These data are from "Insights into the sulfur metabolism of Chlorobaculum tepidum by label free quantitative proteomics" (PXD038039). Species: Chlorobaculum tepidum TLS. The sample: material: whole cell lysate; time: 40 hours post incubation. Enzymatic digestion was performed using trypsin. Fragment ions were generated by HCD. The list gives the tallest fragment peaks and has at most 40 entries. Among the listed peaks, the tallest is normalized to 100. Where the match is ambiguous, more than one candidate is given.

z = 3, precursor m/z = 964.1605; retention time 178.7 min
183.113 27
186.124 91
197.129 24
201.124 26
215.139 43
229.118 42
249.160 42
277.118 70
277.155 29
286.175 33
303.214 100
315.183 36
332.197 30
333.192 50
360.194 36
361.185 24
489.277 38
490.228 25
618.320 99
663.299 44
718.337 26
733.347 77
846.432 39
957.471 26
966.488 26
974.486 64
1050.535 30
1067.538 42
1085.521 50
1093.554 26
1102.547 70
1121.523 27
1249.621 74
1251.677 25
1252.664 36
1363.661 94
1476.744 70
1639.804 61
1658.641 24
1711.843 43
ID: GKFEVEYLTLAYLNFQQLDEADRK [firm]
Modified residues: none | Chemical formula: C132H200N32O41 | Calculated mass: 2889.4549 Da | Explained intensity: 77% | Backbone bonds with an ion: 15 of 23 | Source protein: Transcriptional regulator, putative (CT0903, Q8KDZ1) | Species: Chlorobaculum tepidum | Measured neutral mass: 2889.460 Da
Labelled peaks: {"y2": 303.214, "y4": 489.277, "y5": 618.320, "y6": 733.347, "y7": 846.432, "y8": 974.486, "y9": 1102.547, "y10": 1249.621, "y11": 1363.661, "y12": 1476.744, "y13": 1639.804, "b2": 186.124, "b3": 333.192, "b8": 966.488, "b9": 1067.538, "y8-NH3": 957.471, "y9-NH3": 1085.521, "b3-H2O": 315.183, "int LT-H2O": 197.129, "int EV-CO": 201.124, "int LT": 215.139, "int EV": 229.118, "int YL-CO": 249.160, "int FE": 277.118, "int YL": 277.155, "int TLA": 286.175}